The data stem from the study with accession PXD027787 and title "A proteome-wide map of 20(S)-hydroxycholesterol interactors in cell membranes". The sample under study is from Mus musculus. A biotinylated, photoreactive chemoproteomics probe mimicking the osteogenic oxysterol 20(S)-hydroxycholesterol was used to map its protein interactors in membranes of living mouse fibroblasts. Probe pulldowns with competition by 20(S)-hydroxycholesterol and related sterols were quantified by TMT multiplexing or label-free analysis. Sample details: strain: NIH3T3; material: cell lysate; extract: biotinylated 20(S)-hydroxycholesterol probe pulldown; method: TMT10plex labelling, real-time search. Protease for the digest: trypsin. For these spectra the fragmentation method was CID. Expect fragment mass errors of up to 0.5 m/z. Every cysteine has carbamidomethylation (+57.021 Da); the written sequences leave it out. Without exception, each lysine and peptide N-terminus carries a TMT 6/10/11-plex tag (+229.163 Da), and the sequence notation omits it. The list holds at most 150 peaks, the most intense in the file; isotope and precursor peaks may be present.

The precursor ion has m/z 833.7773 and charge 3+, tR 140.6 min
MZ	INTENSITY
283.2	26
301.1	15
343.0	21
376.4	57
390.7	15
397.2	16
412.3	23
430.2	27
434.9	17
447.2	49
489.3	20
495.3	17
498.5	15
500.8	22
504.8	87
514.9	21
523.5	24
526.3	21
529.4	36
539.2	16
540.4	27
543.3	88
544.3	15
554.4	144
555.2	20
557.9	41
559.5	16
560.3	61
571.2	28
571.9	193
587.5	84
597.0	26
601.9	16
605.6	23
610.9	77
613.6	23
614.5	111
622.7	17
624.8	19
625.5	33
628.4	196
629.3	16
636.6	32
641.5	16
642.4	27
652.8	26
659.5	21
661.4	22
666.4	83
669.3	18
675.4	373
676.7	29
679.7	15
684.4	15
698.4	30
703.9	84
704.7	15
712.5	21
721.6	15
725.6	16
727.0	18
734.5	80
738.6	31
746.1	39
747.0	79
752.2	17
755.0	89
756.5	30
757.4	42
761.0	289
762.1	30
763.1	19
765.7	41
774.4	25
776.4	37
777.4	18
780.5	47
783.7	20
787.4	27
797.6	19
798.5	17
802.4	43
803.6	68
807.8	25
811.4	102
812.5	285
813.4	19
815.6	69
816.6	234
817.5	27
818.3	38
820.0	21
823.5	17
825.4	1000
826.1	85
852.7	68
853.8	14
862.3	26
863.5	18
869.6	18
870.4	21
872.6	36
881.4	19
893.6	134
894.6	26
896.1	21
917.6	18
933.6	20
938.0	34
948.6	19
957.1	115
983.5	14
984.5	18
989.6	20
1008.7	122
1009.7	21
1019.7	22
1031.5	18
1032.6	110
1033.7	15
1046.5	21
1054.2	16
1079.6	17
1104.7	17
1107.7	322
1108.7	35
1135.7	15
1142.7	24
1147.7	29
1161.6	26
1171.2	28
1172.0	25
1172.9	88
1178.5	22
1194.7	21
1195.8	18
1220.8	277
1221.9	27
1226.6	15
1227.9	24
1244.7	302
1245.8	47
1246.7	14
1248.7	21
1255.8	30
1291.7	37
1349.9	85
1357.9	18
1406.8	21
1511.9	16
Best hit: KPPSCNIPDYLMYSTVR
Chance of being right: 99%
Other possibilities: n/a
Elemental formula: C106[13C]8H181N25[15N]2O31S2
Monoisotopic mass: 2498.3067 Da
Backbone bonds with an ion: 9 of 16
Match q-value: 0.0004
Source protein: Interleukin-1 receptor-like 1 (Il1rl1, P14719)
Residues: 113-129
Taxon: Mus musculus
Neutral mass: 2498.310 Da
Annotation:
mz,ion
1244.7,y10
816.6,y13++
628.4,b7++
571.9,b6++
957.1,y16++
1032.6,y8
587.5,b1
666.4,b2-H2O
734.5,b9++
1245.8,y10 isotope
872.6,b11++
625.5,y5
1255.8,b7
756.5,y6
1147.7,y9
1142.7,b6
1019.7,b13++
1033.7,y8 isotope